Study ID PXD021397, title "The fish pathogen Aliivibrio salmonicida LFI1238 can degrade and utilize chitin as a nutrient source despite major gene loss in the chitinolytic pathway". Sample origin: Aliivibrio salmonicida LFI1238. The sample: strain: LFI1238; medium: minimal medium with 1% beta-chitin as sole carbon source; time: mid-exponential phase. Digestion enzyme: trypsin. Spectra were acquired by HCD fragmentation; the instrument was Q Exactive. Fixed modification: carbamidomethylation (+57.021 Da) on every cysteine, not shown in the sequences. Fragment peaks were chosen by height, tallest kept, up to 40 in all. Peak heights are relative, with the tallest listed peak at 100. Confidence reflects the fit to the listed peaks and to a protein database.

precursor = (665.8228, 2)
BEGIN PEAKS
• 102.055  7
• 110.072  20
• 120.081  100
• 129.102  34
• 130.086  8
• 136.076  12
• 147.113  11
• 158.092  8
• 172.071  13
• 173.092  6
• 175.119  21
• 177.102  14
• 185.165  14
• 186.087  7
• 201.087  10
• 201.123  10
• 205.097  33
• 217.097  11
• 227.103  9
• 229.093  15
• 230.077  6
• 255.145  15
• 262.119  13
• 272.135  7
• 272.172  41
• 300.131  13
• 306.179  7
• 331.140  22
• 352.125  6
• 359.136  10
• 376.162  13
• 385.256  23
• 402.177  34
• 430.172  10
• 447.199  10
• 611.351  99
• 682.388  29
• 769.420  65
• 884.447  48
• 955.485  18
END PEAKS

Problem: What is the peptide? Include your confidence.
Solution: FGGNADSAPELPR
Match confidence: firm, 99%

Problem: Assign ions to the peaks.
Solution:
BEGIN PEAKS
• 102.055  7 imm. E
• 110.072  20 none
• 120.081  100 imm. F
• 129.102  34 none
• 130.086  8 none
• 136.076  12 none
• 147.113  11 none
• 158.092  8 y1-NH3
• 172.071  13 internal GN
• 173.092  6 none
• 175.119  21 y1
• 177.102  14 a2
• 185.165  14 none
• 186.087  7 internal NA
• 201.087  10 none
• 201.123  10 none
• 205.097  33 b2
• 217.097  11 none
• 227.103  9 internal PE
• 229.093  15 internal GGN
• 230.077  6 none
• 255.145  15 y2-NH3
• 262.119  13 b3
• 272.135  7 none
• 272.172  41 y2
• 300.131  13 internal GGNA
• 306.179  7 none
• 331.140  22 none
• 352.125  6 none
• 359.136  10 b4-NH3
• 376.162  13 b4
• 385.256  23 y3
• 402.177  34 none
• 430.172  10 b5-NH3
• 447.199  10 b5
• 611.351  99 y5
• 682.388  29 y6
• 769.420  65 y7
• 884.447  48 y8
• 955.485  18 y9
END PEAKS

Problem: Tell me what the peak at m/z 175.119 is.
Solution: m/z 175.119 represents y1, namely the last residue (R), charge 1+.